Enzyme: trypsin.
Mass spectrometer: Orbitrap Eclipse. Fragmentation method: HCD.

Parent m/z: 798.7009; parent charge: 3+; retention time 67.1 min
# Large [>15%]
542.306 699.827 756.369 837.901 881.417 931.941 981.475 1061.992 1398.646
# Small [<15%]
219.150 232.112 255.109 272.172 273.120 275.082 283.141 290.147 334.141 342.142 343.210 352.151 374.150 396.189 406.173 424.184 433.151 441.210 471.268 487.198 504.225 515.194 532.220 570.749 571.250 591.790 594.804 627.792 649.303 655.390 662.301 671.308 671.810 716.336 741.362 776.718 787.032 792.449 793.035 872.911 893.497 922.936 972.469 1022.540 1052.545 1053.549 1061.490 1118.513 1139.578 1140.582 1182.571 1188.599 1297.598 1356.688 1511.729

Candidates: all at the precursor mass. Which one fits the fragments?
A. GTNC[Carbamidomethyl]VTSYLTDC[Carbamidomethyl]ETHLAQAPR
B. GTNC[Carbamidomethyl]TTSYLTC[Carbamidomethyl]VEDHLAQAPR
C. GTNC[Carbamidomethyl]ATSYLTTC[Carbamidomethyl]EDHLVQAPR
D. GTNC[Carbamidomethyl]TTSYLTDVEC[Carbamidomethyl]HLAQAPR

Answer: A (GTNC[Carbamidomethyl]VTSYLTDC[Carbamidomethyl]ETHLAQAPR). Match counts for b and y ions: 25 for A, 11 for B, 8 for C and 11 for D.

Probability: 99%
Peak annotations:
272.172,y2
343.210,y3
471.268,y4
542.306,y5
655.390,y6
792.449,y7
893.497,y8
1022.540,y9
1182.571,y10
591.790,y10²⁺
1297.598,y11
649.303,y11²⁺
1398.646,y12
699.827,y12²⁺
1511.729,y13
756.369,y13²⁺
837.901,y14²⁺
881.417,y15²⁺
931.941,y16²⁺
981.475,y17²⁺
1061.490,y18²⁺
1118.513,y19²⁺
273.120,b3
433.151,b4
532.220,b5
872.911,y15-NH3²⁺
922.936,y16-H2O²⁺
972.469,y17-H2O²⁺
255.109,b3-H2O
515.194,b5-NH3
504.225,a5
275.082,internal NC[Carbamidomethyl]
334.141,internal TSY-H2O
352.151,internal TSY
374.150,internal NC[Carbamidomethyl]V
1061.992,y18²⁺+i